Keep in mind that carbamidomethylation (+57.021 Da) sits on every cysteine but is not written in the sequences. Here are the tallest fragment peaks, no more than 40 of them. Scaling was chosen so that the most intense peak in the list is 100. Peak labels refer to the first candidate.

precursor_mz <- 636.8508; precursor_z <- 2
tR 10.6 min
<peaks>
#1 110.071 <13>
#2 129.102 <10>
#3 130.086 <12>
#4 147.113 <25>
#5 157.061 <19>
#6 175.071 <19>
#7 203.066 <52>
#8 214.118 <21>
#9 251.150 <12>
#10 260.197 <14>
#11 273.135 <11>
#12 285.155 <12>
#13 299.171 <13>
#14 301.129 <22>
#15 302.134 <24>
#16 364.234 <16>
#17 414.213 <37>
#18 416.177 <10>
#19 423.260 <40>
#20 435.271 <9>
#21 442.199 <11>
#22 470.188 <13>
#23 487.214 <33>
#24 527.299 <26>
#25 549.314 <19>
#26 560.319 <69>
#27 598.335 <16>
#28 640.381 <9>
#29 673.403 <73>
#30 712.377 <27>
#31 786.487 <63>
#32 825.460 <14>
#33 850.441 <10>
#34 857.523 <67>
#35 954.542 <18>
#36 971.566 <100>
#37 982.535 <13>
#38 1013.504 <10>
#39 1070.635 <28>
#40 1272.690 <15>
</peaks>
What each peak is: 971.566 y8; 673.403 y5; 560.319 y4; 857.523 y7; 786.487 y6; 203.066 b2; 423.260 y3; 414.213 internal IHY; 487.214 b5; 1070.635 y9; 527.299 internal IIHY; 147.113 y1; 302.134 b3; 301.129 internal HY; 214.118 internal VN; 175.071 a2; 954.542 y8-NH3; 364.234 internal IIH; 1272.690 precursor; 260.197 y2; 470.188 b5-NH3; 299.171 internal NAI; 110.071 H immonium; 285.155 internal VNA; 130.086 y1-NH3; 251.150 internal IH; 273.135 internal HY-CO; 416.177 b4; 1013.504 b9; 850.441 b8; 129.102 y1-H2O; 435.271 internal AIIH
First choice: SDVNAIIHYLK 0.99
Modifications: none; Chemical formula: C58H93N15O17; Theoretical neutral mass: 1271.6874 Da; Precursor error: -0.3 ppm; Bonds covered: 9 of 10; Precursor neutral mass: 1271.687 Da; Residues whose order the peaks leave open: S1-D2

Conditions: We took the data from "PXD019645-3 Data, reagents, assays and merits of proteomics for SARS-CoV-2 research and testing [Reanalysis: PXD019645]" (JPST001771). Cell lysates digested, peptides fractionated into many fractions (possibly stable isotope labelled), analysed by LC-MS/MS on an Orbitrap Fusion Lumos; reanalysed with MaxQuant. The sample: material: cells. Digest: trypsin. Run on Orbitrap Fusion Lumos.